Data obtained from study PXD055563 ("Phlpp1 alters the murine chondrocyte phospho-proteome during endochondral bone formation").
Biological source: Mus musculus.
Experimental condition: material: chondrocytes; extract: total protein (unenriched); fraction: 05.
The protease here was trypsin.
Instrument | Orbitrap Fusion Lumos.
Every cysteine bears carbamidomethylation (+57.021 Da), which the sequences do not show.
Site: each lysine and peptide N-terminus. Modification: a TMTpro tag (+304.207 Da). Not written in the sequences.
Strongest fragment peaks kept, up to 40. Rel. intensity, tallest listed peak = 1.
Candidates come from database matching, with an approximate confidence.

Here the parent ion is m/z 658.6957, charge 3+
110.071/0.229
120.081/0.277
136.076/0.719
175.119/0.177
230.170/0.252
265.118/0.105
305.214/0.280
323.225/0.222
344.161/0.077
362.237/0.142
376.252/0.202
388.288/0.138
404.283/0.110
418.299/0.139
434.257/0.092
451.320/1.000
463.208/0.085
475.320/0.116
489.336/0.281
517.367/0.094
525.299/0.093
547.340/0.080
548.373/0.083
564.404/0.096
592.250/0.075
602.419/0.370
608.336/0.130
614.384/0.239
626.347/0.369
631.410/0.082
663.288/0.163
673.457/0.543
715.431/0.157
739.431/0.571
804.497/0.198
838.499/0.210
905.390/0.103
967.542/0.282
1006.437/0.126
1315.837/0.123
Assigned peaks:
- imm. Y, 136.08
- int. YT, 265.12
- whole tag, 305.21
- b1, 362.24
- y1, 451.32
- b2, 525.30
- b3-H2O, 608.34
- y2, 614.38
- b3, 626.35
- y3, 715.43
- b4, 739.43
- b5, 838.50
- b6, 967.54
Leading candidate: GYTLVEYETYK - 99%
Modified residues: only the fixed ones
Chemical formula: C80[13C]14H142N14[15N]4O27
Calculated monoisotopic mass: 1973.0643 Da
Precursor error: +0.5 ppm
Intensity explained: 49%
Bonds covered: 9 of 10
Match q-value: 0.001
Stretches of unproven order: Y7-E8
Likely co-fragmented peptide: ALLAMYTNQAEQCR/3 at m/z 658.34, with y1 175.12, y3 463.21, b2 489.34, y4 592.25, b3 602.42, y5 663.29, b4 673.46, b5 804.50, y7 905.39, y8 1006.44